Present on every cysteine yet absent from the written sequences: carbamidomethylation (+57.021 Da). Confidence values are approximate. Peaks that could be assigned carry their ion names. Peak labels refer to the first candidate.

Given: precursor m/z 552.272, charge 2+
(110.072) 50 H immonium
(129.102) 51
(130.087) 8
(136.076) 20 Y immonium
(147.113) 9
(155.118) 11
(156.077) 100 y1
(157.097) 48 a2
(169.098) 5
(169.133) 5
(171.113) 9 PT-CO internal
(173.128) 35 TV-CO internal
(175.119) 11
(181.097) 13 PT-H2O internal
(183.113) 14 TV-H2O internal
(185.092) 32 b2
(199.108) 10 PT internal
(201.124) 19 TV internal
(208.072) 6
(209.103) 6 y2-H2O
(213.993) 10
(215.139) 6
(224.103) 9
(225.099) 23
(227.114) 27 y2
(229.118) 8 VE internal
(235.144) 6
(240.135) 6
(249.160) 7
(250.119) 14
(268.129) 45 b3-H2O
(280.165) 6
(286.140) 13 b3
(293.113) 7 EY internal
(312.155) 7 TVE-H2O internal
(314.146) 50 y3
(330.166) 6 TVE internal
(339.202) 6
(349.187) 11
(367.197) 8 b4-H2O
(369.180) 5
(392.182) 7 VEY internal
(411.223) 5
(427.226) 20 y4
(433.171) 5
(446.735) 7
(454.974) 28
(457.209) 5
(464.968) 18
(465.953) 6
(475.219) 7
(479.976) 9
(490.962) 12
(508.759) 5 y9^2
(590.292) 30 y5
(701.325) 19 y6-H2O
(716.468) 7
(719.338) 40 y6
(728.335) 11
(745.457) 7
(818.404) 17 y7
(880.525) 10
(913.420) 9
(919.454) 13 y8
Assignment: SPTVEYISAH
Confidence: 99%
Could also be: none in contention
Modified residues: none
Elemental formula: C49H74N12O17
Calculated mass: 1102.5295 Da
Explained intensity: 65%
Protein match: Calcium-binding protein 39-like (CAB39L, Q9H9S4)
Measured neutral mass: 1102.529 Da
Residues whose order the peaks leave open: none

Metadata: Sampled organism(s): Homo sapiens. Tandem mass spectra were obtained by HCD.